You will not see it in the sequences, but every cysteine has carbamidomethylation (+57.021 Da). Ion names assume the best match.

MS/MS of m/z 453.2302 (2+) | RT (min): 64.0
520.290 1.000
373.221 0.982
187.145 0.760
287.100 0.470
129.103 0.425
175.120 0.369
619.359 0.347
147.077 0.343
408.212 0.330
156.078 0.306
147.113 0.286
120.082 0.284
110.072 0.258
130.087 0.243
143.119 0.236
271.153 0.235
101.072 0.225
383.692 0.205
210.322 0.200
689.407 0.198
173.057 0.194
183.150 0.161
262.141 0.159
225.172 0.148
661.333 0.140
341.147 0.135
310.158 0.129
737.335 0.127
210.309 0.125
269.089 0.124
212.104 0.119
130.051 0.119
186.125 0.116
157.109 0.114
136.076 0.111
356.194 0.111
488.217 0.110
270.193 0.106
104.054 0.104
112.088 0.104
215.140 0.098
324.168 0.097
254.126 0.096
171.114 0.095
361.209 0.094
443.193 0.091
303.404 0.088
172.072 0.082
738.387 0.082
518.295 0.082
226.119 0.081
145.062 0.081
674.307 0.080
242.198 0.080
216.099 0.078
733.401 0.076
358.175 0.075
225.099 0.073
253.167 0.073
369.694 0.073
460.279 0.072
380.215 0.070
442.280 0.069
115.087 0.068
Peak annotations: 175.120 [y1 +R], 373.221 [y3 +PT], 520.290 [y4 +F], 619.359 [y5 +V], 733.401 [y6 +N], 173.057 [b2 +DG], 287.100 [b3 +N], 157.109 [y1-H2O], 356.194 [y3-NH3], 269.089 [b3-H2O], 145.062 [a2], 112.088 [imm(R-NH3)], 120.082 [imm(F)]
Possible sequences:
1) DGNVFPTR | 0.99
Explained intensity: 35%
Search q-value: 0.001
Organism: Drosophila melanogaster
Precursor neutral mass: 904.446 Da
Order not shown by the fragments: D1-G2, P6-T7

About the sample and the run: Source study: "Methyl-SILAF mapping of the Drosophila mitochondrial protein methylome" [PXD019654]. Sample source (organism): Drosophila melanogaster. Digestion enzyme: trypsin. Peptide fragmentation: HCD.